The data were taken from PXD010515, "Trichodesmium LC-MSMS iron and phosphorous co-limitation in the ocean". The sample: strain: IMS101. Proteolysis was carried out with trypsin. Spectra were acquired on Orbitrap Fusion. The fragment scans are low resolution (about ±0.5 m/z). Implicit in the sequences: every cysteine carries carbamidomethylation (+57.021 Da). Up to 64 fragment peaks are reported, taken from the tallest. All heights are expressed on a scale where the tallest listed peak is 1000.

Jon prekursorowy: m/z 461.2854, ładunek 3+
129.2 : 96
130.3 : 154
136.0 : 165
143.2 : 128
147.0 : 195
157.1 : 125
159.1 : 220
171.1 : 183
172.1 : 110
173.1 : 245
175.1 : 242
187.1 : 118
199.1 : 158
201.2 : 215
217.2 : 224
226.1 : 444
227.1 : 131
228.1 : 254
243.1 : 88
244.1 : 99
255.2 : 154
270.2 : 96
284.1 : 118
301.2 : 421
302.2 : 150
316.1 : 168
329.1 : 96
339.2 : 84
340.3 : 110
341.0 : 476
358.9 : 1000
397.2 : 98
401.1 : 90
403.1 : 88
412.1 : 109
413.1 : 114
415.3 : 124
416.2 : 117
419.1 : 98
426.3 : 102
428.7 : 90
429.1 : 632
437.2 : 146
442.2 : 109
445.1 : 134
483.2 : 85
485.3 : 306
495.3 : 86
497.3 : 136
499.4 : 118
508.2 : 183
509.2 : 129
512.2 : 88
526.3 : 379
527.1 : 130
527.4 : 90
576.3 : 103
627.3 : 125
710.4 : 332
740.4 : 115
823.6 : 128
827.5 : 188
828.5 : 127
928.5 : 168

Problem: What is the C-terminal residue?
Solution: Lysine, K.

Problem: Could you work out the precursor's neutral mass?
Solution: Taking the proton mass 1.00728 off the m/z and then multiplying by 3 gives 1380.834 Da.

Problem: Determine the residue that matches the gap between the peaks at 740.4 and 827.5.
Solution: Observed 87.1, residue mass 87.0, matched to serine (S).

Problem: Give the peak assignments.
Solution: b9^2+ at 429.1, y3 at 301.2, y5 at 526.3, b3 at 228.1, y1 at 147.0, y8 at 827.5, b2 at 171.1, y9 at 928.5, y8 isotope at 828.5, y6 at 627.3, y2-NH3 at 187.1, y3-NH3 at 284.1, y7 at 740.4, a5 at 426.3

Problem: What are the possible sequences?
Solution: IGGLLTSLTPKPGK
Probability correct: 0.99
Alternatives: none found